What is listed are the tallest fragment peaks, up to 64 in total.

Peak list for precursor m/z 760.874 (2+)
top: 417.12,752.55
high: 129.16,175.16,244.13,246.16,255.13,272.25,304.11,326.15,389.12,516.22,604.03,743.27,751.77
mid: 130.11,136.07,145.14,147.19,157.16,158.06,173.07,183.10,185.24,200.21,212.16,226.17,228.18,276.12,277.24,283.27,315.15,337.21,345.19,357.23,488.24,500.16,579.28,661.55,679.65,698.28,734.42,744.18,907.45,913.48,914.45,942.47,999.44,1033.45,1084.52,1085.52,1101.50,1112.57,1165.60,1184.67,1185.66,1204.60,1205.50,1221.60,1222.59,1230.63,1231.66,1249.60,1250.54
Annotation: y1 = 175.16, y2 = 272.25, y5 = 579.28, y10 = 1184.67, y11++ = 661.55, b2 = 200.21, b3 = 337.21, b8 = 942.47, b9 = 999.44, b10 = 1112.57, b11 = 1249.60, y1-H2O = 157.16, y2-NH3 = 255.13, b2-NH3 = 183.10, a8 = 914.45, a10 = 1084.52, a11 = 1221.60, p-H2O++ = 751.77, imm Y = 136.07, y10 13C = 1185.66, b11 13C = 1250.54
Putative IDs: {"QADLYISEGLHPR + a sodium ion in place of a proton (+21.982 Da) (site open)": "90%"}

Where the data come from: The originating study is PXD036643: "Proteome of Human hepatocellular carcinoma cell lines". Taxon: Homo sapiens. Experimental condition: run type: fraction series; strain: HCCLM3; material: cultured cells; health: hepatocellular carcinoma; medium: DMEM with 10% fetal bovine serum; extract: whole-cell lysate tryptic peptides, high-pH reversed-phase fractionated; fraction: 3. The peptides result from digestion with trypsin. Setup: Q Exactive HF, HCD. Expect fragment mass errors of up to 0.5 m/z.